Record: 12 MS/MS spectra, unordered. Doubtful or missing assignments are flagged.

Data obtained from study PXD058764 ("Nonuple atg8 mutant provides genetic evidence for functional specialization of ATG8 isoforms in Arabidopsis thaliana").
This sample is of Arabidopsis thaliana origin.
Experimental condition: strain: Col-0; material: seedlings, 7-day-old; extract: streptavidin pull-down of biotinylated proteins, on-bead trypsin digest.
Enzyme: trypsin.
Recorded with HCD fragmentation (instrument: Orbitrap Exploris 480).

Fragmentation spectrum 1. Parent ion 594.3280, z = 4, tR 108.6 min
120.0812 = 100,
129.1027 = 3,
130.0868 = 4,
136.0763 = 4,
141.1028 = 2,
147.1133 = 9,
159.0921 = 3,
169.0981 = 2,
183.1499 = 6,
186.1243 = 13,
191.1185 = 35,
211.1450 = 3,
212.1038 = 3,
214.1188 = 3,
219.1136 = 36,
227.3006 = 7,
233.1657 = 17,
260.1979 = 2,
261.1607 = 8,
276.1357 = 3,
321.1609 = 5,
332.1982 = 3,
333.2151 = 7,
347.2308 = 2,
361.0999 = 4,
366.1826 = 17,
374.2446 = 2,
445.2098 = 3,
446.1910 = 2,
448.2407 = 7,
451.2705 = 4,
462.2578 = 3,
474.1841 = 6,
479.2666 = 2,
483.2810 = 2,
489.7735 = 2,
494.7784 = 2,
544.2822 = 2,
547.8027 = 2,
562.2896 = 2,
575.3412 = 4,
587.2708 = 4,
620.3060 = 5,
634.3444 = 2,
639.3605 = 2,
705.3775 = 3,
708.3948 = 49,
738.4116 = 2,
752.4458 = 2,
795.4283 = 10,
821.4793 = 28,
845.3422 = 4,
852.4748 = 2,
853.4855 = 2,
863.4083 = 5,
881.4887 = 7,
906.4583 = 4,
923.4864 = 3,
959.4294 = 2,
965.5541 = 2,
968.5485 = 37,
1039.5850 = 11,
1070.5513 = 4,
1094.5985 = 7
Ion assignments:
y1 +K: 147.1133
y2 +L: 260.1979
y3 +S: 347.2308
y4 +D: 462.2578
y5 +I: 575.3412
y7 +GY: 795.4283
y8 +Q: 923.4864
y9 +F: 1070.5513
y12 2+ +EPI: 705.3775
b2 +NV: 214.1188
b8: 852.4748
b9 +L: 965.5541
b9 2+: 483.2810
b10 +E: 1094.5985
b10 2+: 547.8027
y1-H2O: 129.1027
y1-NH3: 130.0868
y8-NH3: 906.4583
a2: 186.1243
F immonium: 120.0812
Y immonium: 136.0763
Best candidate: NVGTRPINLEPIFQGYIDSLK (highly likely)
Calculated monoisotopic mass: 2373.2692 Da
Intensity explained: 34%
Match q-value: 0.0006
Source protein: Keratin, type II cytoskeletal 2 epidermal (KRT2, P35908)
Species: Homo sapiens
Measured neutral mass: 2373.283 Da
Stretches of unproven order: N1-V2, G3-N8, P11-I12, G15-Y16

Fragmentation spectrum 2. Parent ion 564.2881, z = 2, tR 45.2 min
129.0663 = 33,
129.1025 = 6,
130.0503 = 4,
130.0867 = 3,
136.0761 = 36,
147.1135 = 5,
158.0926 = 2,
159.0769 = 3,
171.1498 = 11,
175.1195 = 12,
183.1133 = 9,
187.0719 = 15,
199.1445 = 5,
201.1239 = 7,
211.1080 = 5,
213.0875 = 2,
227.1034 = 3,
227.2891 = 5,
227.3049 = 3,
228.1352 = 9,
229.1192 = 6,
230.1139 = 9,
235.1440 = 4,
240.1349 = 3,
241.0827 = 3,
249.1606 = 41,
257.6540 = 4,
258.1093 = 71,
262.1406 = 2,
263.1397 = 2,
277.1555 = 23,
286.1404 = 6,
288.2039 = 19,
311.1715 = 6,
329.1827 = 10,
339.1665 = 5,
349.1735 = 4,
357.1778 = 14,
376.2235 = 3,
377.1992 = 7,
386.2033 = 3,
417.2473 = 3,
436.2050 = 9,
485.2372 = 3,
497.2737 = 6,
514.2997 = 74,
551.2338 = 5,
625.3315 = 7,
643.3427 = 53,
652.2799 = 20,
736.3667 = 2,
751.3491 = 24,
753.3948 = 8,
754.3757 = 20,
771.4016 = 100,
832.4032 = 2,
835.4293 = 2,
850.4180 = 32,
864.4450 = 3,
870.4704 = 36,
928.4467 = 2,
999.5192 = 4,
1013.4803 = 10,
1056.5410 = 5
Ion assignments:
y1 +K: 147.1135
y2 +D: 262.1406
y3 +S: 349.1735
y4 +S: 436.2050
y5 +D: 551.2338
y6 +T: 652.2799
y7 +V: 751.3491
y8 +V: 850.4180
y9 +Y: 1013.4803
b2 +IY: 277.1555
b3 +V: 376.2235
y1-H2O: 129.1025
y1-NH3: 130.0867
y8-H2O: 832.4032
a2: 249.1606
Y immonium: 136.0761
Best candidate: IYVVTDSSDK via the M+1 peak (almost certain)
Calculated monoisotopic mass: 1125.5554 Da
Intensity explained: 26%
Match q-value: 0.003
Measured neutral mass: 1126.562 Da (M+1 peak)
Stretches of unproven order: none

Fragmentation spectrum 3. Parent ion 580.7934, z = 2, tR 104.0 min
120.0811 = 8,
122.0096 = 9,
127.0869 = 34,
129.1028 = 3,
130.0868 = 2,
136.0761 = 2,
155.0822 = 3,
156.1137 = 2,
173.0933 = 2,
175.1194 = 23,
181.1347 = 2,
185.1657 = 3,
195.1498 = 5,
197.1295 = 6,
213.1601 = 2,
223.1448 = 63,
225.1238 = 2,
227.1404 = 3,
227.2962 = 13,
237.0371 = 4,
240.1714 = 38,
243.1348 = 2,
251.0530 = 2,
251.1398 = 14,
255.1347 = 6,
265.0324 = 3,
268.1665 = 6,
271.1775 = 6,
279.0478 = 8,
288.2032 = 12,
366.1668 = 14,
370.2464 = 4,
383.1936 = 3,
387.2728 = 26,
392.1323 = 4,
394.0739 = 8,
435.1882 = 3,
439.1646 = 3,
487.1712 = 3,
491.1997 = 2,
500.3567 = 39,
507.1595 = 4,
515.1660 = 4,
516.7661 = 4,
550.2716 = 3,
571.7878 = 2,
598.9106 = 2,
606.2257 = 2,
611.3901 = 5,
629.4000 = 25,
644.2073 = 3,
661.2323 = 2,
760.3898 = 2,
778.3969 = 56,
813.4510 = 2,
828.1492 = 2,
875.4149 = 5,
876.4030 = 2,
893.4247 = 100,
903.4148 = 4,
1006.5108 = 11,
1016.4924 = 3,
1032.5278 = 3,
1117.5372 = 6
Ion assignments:
y1 +R: 175.1194
y2 +I: 288.2032
y3 +V: 387.2728
y4 +L: 500.3567
y5 +E: 629.4000
y6 +C(+45.99): 778.3969
y7 +D: 893.4247
y8 +L: 1006.5108
b1 +(+26.02)-Q: 155.0822
b2 +L: 268.1665
b3 +D: 383.1936
b5 +C(+45.99)E: 661.2323
y2-NH3: 271.1775
y3-NH3: 370.2464
y5-H2O: 611.3901
y6-H2O: 760.3898
y7-H2O: 875.4149
y7-NH3: 876.4030
b2-NH3: 251.1398
b3-NH3: 366.1668
b4-NH3: 515.1660
b5-NH3: 644.2073
a1: 127.0869
a2: 240.1714
precursor-H2O 2+: 571.7878
LV-CO internal: 185.1657
LV internal: 213.1601
EL-H2O internal: 225.1238
DC(+45.99)-CO internal: 237.0371
EL internal: 243.1348
C(+45.99)E-CO internal: 251.0530
DC(+45.99) internal: 265.0324
C(+45.99)E internal: 279.0478
C(+45.99)EL internal: 392.1323
DC(+45.99)E internal: 394.0739
C(+45.99)ELV internal: 491.1997
LDC(+45.99)E internal: 507.1595
Best candidate: (+26.02)-QLDC(+45.99)ELVIR (about even); or (+26.02)-QLDC(+45.99)EIVIR (about even)
The sequence fits with Ile and with Leu.
Measured neutral mass: 1159.572 Da

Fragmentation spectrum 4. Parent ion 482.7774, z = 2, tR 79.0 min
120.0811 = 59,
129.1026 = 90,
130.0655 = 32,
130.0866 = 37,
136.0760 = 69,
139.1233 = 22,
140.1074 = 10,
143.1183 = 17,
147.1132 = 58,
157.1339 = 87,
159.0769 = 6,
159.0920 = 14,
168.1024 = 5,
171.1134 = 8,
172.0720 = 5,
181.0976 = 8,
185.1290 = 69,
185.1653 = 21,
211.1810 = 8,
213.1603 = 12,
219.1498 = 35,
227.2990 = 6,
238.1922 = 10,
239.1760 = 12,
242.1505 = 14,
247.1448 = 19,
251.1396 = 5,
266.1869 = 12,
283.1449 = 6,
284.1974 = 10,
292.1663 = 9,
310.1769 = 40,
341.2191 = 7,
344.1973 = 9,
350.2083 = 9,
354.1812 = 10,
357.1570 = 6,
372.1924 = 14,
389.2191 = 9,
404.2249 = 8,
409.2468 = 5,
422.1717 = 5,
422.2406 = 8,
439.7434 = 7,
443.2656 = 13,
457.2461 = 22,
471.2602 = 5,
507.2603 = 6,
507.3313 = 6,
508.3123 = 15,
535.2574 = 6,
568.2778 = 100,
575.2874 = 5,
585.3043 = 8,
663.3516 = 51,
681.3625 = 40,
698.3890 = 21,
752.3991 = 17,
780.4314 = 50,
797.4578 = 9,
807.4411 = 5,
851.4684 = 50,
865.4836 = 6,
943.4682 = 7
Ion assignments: no assignments
Best candidate: no confident match
Measured neutral mass: 963.540 Da

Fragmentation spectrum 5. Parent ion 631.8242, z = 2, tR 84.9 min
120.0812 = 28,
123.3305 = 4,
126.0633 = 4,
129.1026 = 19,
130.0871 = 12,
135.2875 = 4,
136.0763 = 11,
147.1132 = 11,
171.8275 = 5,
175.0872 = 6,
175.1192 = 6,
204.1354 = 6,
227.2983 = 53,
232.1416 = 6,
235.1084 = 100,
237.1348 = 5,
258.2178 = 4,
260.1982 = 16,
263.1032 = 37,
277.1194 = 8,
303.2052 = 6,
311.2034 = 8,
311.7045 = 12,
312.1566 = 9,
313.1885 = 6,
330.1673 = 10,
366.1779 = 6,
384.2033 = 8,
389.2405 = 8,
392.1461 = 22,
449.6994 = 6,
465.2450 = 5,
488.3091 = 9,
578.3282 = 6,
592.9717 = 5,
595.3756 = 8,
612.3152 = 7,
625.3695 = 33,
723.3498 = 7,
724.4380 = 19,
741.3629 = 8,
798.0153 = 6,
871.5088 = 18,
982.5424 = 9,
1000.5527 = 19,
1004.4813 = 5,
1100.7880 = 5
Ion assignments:
y1 +K: 147.1132
y2 +L: 260.1982
y3 +E: 389.2405
y4 +V: 488.3091
y5 +H: 625.3695
y5 2+: 313.1885
y6 +V: 724.4380
y7 +F: 871.5088
y8 +E: 1000.5527
b2 +DF: 263.1032
b3 +E: 392.1461
y1-H2O: 129.1026
y1-NH3: 130.0871
y8-H2O: 982.5424
a2: 235.1084
VH internal: 237.1348
FE internal: 277.1194
HVE internal: 366.1779
FVH internal: 384.2033
VHVE internal: 465.2450
F immonium: 120.0812
Best candidate: DFEFVHVELK (almost certain)
Calculated monoisotopic mass: 1261.6343 Da
Intensity explained: 65%
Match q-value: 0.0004
Source protein: Glutathione S-transferase F6 (GSTF6, P42760)
Species: Arabidopsis thaliana
Measured neutral mass: 1261.634 Da
Stretches of unproven order: D1-F2

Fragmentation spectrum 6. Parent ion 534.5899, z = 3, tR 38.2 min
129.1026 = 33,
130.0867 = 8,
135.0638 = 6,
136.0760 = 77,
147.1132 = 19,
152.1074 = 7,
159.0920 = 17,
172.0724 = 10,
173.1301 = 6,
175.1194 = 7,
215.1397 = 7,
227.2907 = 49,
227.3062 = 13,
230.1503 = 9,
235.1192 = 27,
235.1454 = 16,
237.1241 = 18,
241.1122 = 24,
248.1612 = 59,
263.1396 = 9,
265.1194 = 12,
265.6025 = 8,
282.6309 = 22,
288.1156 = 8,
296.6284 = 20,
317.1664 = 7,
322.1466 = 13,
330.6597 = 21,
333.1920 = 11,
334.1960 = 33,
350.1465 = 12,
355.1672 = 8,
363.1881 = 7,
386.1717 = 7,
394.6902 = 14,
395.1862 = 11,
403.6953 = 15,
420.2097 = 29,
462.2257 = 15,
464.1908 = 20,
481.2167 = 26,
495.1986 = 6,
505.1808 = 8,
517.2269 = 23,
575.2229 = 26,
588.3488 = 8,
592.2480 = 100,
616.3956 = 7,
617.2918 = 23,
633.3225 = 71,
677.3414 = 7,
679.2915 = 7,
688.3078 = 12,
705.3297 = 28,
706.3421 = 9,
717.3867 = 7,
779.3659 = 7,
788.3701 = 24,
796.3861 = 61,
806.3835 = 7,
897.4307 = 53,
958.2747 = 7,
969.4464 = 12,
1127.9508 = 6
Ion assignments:
y1 +K: 147.1132
y2 +T: 248.1612
y3 +D: 363.1881
y4 +G: 420.2097
y6 +VN: 633.3225
y6 2+: 317.1664
y7 +Y: 796.3861
y8 +T: 897.4307
b2 +PH: 235.1192
b3 +D: 350.1465
b4 +N: 464.1908
b5 +Q: 592.2480
b5 2+: 296.6284
b6 +L: 705.3297
b7 +T: 806.3835
b7 2+: 403.6953
b8 +Y: 969.4464
y1-H2O: 129.1026
y1-NH3: 130.0867
y2-H2O: 230.1503
y5-NH3: 517.2269
y7-NH3: 779.3659
b5-NH3: 575.2229
b5-NH3 2+: 288.1156
b6-NH3: 688.3078
b7-H2O: 788.3701
b7-H2O 2+: 394.6902
a6: 677.3414
NG internal: 172.0724
LT internal: 215.1397
YV-CO internal: 235.1454
TY-CO internal: 237.1241
YV internal: 263.1396
TY internal: 265.1194
HDNQ internal: 495.1986
Y immonium: 136.0760
Best candidate: PHDNQLTYVNGDTK (almost certain)
Calculated monoisotopic mass: 1600.7481 Da
Intensity explained: 69%
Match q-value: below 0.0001
Measured neutral mass: 1600.748 Da
Stretches of unproven order: P1-H2, V9-N10

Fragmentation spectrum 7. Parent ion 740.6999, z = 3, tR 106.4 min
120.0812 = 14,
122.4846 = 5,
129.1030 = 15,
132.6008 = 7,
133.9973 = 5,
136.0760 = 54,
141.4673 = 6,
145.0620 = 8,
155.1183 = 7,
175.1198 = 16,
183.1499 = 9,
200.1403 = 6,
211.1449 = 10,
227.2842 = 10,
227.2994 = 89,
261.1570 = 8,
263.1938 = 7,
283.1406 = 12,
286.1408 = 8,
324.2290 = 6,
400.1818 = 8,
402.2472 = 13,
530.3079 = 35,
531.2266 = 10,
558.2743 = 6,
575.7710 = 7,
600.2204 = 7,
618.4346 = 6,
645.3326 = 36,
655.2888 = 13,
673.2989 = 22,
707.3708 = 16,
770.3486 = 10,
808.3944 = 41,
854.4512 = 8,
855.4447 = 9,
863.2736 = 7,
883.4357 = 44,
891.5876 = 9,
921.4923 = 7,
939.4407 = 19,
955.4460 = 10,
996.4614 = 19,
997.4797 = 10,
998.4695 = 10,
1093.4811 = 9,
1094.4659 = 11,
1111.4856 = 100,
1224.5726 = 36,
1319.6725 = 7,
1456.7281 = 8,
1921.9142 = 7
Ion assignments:
y1 +R: 175.1198
y4 +GAV: 402.2472
y5 +Q: 530.3079
y6 +D: 645.3326
y7 +Y: 808.3944
y8 +M: 939.4407
y9 +G: 996.4614
y10 +N(+0.98): 1111.4856
y11 +L: 1224.5726
b7: 558.2743
b8 +D: 673.2989
b9 +P: 770.3486
b10 +L: 883.4357
y10-H2O: 1093.4811
y10-NH3: 1094.4659
b8-H2O: 655.2888
a10: 855.4447
PL-CO internal: 183.1499
PL internal: 211.1449
GLD internal: 286.1408
PLL internal: 324.2290
Y immonium: 136.0760
Best candidate: AAMGGGLDPLLLN(+0.98)GMYDQGAVR (highly likely)
Calculated monoisotopic mass: 2219.0715 Da
Intensity explained: 61%
Measured neutral mass: 2219.078 Da
Stretches of unproven order: A1-L7, G19-V21

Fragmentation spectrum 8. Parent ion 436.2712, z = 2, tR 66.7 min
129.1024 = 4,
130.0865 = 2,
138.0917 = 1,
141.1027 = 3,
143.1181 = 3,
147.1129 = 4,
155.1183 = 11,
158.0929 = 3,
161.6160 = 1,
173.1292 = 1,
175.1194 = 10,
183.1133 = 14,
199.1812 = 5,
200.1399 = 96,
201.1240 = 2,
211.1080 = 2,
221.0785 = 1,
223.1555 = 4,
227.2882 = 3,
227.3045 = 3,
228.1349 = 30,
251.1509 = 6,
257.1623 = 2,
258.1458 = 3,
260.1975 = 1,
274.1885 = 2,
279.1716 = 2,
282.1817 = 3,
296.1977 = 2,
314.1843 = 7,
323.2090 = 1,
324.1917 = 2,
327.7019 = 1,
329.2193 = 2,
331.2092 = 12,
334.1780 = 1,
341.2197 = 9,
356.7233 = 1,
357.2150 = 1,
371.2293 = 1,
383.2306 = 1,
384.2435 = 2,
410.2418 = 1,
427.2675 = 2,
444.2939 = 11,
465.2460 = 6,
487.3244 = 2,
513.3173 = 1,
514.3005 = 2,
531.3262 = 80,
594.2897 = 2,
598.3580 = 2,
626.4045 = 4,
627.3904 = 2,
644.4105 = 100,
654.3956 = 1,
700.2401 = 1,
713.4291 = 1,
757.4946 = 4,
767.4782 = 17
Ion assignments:
y1 +R: 175.1194
y2 +V: 274.1885
y3 +G: 331.2092
y4 +L: 444.2939
y5 +S: 531.3262
y6 +I: 644.4105
y7 +L: 757.4946
b2 +NL: 228.1349
b3 +I: 341.2197
b6 +SLG: 598.3580
y1-NH3: 158.0929
y2-NH3: 257.1623
y3-NH3: 314.1843
y5-H2O: 513.3173
y5-NH3: 514.3005
y6-H2O: 626.4045
y6-NH3: 627.3904
b2-NH3: 211.1080
b3-H2O: 323.2090
b3-NH3: 324.1917
b4-H2O: 410.2418
a2: 200.1399
precursor-H2O 2+: 427.2675
IS-CO internal: 173.1292
IS-H2O internal: 183.1133
IS internal: 201.1240
SLG internal: 258.1458
SLGV internal: 357.2150
ISLG internal: 371.2293
Best candidate: NLISLGVR (almost certain)
Calculated monoisotopic mass: 870.5287 Da
Intensity explained: 81%
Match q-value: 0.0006
Measured neutral mass: 870.528 Da
Stretches of unproven order: none

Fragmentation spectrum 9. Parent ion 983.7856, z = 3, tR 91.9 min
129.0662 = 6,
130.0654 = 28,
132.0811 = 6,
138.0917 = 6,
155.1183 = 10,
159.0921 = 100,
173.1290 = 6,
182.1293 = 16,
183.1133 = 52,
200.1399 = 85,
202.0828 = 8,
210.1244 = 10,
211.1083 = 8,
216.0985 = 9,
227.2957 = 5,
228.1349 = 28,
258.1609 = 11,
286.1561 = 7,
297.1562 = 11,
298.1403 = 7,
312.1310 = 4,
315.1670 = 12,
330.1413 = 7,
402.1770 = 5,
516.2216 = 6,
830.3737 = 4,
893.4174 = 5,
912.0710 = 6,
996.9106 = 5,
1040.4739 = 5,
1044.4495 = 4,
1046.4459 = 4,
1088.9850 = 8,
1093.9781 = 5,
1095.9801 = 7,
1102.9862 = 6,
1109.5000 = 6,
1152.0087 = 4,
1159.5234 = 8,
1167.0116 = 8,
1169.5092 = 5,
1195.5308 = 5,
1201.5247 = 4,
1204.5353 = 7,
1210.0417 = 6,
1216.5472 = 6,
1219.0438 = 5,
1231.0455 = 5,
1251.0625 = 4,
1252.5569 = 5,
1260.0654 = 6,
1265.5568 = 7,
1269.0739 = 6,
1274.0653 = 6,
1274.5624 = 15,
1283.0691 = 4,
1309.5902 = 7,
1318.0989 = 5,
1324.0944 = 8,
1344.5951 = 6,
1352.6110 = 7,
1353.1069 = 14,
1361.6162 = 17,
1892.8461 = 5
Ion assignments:
y8 2+: 516.2216
y9 +K: 1159.5234
y10 +D: 1274.5624
y22 2+: 1318.0989
b2 +RT: 258.1609
b19 2+: 1088.9850
y17-H2O 2+: 1040.4739
y21-NH3 2+: 1260.0654
y22-NH3 2+: 1309.5902
Best candidate: RTGVYGAFLLAC(+45.99)YDVDKEEFQSIC(+47.98)K (less likely); or LNSENAAEM(+15.99)SMEIQRLSYEAKEFSR (less likely)
The fragments do not clearly separate these candidates.
Measured neutral mass: 2948.335 Da

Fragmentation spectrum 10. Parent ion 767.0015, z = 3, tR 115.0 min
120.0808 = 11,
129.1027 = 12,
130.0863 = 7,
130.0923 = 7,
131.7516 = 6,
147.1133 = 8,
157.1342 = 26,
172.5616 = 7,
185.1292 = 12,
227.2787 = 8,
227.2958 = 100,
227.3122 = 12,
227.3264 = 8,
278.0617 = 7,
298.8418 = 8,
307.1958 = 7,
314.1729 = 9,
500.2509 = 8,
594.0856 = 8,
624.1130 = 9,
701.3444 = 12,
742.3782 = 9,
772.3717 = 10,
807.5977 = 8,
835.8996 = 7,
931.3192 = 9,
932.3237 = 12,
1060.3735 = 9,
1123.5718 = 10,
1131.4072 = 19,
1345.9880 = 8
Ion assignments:
y1 +K: 147.1133
y7: 931.3192
y8 +E: 1060.3735
y9 +A: 1131.4072
b2 +AI: 185.1292
b3 +E: 314.1729
b4 +W: 500.2509
b6 +LE: 742.3782
y1-H2O: 129.1027
y1-NH3: 130.0863
a2: 157.1342
F immonium: 120.0808
Best candidate: AIEWLEANQLAEC(+45.99)DEFEDK (highly likely)
Calculated monoisotopic mass: 2297.9821 Da
Intensity explained: 35%
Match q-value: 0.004
Source protein: Heat shock 70 kDa protein 3 (HSP70-3, O65719)
Species: Arabidopsis thaliana
Measured neutral mass: 2297.983 Da
Stretches of unproven order: A1-I2, L5-E6, A7-L10, C13-D18

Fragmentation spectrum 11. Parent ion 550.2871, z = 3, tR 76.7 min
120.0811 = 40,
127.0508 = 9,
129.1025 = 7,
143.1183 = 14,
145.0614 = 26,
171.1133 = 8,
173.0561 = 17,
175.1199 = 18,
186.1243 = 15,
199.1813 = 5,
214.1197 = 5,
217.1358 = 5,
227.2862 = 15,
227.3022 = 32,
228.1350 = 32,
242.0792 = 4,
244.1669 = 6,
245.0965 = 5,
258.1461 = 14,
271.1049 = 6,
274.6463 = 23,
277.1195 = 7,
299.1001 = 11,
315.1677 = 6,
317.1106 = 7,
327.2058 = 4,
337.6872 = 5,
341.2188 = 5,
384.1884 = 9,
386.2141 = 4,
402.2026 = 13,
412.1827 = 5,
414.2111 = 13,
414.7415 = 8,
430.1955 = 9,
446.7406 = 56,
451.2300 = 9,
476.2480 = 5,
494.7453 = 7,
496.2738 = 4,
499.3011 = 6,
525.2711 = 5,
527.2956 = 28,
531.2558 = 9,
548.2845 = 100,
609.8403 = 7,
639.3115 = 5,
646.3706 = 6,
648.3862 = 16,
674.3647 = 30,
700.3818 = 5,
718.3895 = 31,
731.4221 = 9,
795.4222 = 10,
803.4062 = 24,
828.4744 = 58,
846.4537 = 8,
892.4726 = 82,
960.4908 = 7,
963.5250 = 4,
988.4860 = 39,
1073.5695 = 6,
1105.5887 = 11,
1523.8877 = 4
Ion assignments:
y1 +R: 175.1199
y3 +FE: 451.2300
y4 +P: 548.2845
y4 2+: 274.6463
y6 +GL: 718.3895
y7 +Q: 846.4537
b3 +RQE: 414.2111
b4 +L: 527.2956
b5 +F: 674.3647
b5 2+: 337.6872
b6 +E: 803.4062
b6 2+: 402.2026
b8 +QG: 988.4860
b8 2+: 494.7453
y4-NH3: 531.2558
y6-H2O: 700.3818
a3: 386.2141
a4: 499.3011
a5: 646.3706
a8: 960.4908
GL-CO internal: 143.1183
GL internal: 171.1133
FE internal: 277.1195
F immonium: 120.0811
Best candidate: RQELFEQGLPFER (almost certain)
Calculated monoisotopic mass: 1647.8369 Da
Intensity explained: 45%
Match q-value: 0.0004
Measured neutral mass: 1647.839 Da
Stretches of unproven order: R1-E3, F11-E12

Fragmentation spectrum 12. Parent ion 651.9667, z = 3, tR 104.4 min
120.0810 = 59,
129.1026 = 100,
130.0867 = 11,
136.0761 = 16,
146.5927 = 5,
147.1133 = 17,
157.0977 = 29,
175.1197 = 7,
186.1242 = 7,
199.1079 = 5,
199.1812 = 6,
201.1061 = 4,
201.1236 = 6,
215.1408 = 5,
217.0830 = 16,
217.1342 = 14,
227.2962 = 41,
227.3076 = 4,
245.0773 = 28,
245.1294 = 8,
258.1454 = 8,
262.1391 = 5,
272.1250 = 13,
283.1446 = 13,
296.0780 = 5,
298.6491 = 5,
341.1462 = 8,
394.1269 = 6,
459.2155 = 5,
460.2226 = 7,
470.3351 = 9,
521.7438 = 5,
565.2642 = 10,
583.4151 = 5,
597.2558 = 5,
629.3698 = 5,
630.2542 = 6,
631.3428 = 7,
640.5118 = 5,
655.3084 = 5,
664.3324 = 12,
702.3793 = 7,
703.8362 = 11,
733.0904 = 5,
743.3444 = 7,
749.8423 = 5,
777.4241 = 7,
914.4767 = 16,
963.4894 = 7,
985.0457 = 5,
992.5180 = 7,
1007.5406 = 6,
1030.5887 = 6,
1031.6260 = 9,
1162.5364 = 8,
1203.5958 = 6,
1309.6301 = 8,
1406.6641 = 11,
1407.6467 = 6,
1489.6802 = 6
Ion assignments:
y1 +K: 147.1133
y4 +SW(+15.99)E: 565.2642
y5 +V: 664.3324
y6 +L: 777.4241
y7 +H: 914.4767
y9 +C(+45.99)V: 1162.5364
y10 2+ +F: 655.3084
y11 +P: 1406.6641
y11 2+: 703.8362
b2 +GV: 157.0977
b3 +D: 272.1250
y1-NH3: 130.0867
y2-H2O: 258.1454
y3-H2O: 460.2226
a2: 129.1026
DE-CO internal: 217.0830
FP-CO internal: 217.1342
DE internal: 245.0773
FP internal: 245.1294
PFC(+45.99) internal: 394.1269
PFC(+45.99)VH internal: 630.2542
PFC(+45.99)VHL internal: 743.3444
F immonium: 120.0810
Best candidate: GVDEFPFC(+45.99)VHLVSW(+15.99)EK (more likely than not)
Measured neutral mass: 1952.878 Da